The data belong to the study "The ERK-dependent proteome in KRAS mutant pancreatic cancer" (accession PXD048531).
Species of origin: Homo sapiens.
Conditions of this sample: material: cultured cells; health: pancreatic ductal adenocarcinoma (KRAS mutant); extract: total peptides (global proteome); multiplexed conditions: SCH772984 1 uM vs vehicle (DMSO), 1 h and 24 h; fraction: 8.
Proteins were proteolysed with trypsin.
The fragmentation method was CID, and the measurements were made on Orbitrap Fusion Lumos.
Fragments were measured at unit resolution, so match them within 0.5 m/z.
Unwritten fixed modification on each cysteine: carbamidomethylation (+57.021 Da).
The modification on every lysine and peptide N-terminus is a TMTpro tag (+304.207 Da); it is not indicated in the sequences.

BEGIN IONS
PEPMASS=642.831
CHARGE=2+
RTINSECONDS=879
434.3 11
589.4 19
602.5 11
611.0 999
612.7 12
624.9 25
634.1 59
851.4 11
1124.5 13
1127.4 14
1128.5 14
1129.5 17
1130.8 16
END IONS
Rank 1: ESLM[Oxidation]NQSR (0.90)
Chemical formula: C45[13C]7H90N14[15N]2O19S
Theoretical neutral mass: 1283.6464 Da
Explained intensity: 1%
Cleavages seen: 1 of 7
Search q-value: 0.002
Protein's organism: Homo sapiens
Order taken from the database: S2-R8
Peak identities:
- b1, 434.3